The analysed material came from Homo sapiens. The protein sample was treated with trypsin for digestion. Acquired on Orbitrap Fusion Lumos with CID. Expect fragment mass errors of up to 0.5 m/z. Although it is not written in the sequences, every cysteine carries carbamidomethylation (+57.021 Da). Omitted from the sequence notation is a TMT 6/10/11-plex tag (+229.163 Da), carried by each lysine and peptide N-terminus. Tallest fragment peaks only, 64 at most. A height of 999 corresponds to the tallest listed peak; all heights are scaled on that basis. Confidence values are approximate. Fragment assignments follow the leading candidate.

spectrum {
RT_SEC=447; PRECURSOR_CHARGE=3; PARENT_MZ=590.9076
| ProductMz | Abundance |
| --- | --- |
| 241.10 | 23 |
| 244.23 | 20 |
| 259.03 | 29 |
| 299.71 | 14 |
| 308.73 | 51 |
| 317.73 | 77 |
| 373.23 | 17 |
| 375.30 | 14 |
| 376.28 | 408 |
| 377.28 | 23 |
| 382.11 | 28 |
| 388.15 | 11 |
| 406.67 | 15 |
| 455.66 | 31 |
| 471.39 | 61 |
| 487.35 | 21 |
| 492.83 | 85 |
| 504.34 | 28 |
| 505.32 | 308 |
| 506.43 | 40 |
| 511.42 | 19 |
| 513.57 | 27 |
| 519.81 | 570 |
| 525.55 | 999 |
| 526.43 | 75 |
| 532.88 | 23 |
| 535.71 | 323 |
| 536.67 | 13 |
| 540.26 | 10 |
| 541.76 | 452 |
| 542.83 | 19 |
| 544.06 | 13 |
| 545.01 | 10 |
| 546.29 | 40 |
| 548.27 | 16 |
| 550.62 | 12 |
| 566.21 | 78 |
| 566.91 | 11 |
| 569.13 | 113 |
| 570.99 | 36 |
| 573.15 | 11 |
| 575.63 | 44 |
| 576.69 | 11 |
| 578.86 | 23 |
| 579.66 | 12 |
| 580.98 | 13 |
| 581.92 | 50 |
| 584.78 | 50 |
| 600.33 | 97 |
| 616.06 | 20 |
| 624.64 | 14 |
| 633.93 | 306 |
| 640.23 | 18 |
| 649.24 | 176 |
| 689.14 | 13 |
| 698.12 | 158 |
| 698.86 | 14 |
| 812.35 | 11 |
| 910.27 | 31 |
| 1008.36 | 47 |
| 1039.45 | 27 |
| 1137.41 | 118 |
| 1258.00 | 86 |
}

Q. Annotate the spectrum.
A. 317.73 y3++, 376.28 y1, 377.28 y1 M+1, 382.11 y4++, 455.66 b6-H3PO4++, 487.35 y2-H2O, 505.32 y2, 506.43 y2 M+1, 569.13 b7++, 584.78 b8-H3PO4++, 633.93 b8++, 649.24 b9-H3PO4++, 698.12 b9++, 910.27 b6-H3PO4, 1008.36 b6, 1039.45 b7-H3PO4, 1137.41 b7

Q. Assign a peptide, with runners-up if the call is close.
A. GEES[Phospho]S[Phospho]EEEEK
Estimated confidence: 99%

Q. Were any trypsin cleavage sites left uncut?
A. No missed cleavages.